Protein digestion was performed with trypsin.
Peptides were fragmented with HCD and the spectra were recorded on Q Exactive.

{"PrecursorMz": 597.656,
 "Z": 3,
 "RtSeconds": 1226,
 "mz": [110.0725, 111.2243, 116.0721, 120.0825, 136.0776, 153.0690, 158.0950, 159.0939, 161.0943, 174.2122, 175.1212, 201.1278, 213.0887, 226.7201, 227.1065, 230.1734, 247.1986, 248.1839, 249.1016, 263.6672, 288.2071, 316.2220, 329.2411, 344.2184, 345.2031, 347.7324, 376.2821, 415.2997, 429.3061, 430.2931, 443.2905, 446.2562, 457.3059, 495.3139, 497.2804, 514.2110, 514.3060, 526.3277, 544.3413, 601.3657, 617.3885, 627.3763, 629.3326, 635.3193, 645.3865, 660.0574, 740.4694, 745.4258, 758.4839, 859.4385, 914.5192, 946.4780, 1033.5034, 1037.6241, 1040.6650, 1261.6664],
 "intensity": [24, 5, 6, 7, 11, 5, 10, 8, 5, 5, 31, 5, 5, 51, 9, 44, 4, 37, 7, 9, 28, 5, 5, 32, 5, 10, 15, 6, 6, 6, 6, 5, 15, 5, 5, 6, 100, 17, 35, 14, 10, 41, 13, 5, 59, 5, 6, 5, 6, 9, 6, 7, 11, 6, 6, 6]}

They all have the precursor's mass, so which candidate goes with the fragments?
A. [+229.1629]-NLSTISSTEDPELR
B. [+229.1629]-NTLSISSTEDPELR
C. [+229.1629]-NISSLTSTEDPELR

(A)

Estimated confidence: 99%
Peak labels:
y4	514.3060
b4	645.3865
intact tag	230.1734
b4-18	627.3763
b3	544.3413
b1	344.2184
y1	175.1212
y2	288.2071
b3-18	526.3277
b2	457.3059
y5	629.3326
y9	1033.5034
y1-17	158.0950
a4	617.3885
internal-PE	227.1065
y7	859.4385
y8	946.4780
b7-18	914.5192
a2	429.3061
b5-18	740.4694
b5	758.4839
a1	316.2220
y4-17	497.2804
internal-DP	213.0887
internal-LS	201.1278